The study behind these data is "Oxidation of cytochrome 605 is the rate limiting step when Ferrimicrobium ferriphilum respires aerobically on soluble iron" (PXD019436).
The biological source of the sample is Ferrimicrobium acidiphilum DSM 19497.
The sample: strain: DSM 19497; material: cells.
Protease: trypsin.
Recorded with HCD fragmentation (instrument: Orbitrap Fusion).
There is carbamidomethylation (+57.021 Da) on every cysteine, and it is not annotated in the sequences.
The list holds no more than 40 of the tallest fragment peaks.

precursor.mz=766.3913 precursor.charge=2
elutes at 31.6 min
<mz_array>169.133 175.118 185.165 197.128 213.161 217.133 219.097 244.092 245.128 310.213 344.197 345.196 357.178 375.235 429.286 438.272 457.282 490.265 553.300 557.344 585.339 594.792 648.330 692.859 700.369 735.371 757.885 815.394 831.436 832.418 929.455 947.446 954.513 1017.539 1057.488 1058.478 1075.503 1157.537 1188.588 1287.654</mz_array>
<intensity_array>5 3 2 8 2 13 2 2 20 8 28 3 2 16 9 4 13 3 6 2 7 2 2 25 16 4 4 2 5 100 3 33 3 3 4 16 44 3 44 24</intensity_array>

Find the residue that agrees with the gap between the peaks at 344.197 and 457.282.
The gap is 113.085, which matches leucine or isoleucine (L/I), residue mass 113.084.

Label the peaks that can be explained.
y1 +R = 175.118; y3 +SL = 375.235; y4 +N[+0.9840] = 490.265; y6 +GT = 648.330; y7 +S = 735.371; y8 +P = 832.418; y9 +D = 947.446; y10 +Q = 1075.503; y11 +I = 1188.588; y11^2 = 594.792; y12 +V = 1287.654; y13^2 +P = 692.859; b2 +FP = 245.128; b3 +V = 344.197; b4 +I = 457.282; b5 +Q = 585.339; b6 +D = 700.369; b11 = 1157.537; y8-NH3 = 815.394; y10-H2O = 1057.488; y10-NH3 = 1058.478; a2 = 217.133; a4 = 429.286; a5 = 557.344; prec-NH3^2 = 757.885; internal PV-CO = 169.133; internal VI-CO = 185.165; internal PV = 197.128; internal VI = 213.161; internal QD = 244.092; internal PVI = 310.213; internal IQD = 357.178; internal PVIQ = 438.272; internal PVIQD = 553.300

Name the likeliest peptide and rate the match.
FPVIQDPSGTN[+0.9840]SLR (confident)

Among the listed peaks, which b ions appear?
b2, b3, b4, b5, b6 and b11.

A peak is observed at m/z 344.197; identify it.
The ion b3 accounts for m/z 344.197: the first 3 residues (FPV), charge 1+.

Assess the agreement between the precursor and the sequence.
Using the theoretical m/z of 766.3912, one obtains an error of +0.1 ppm.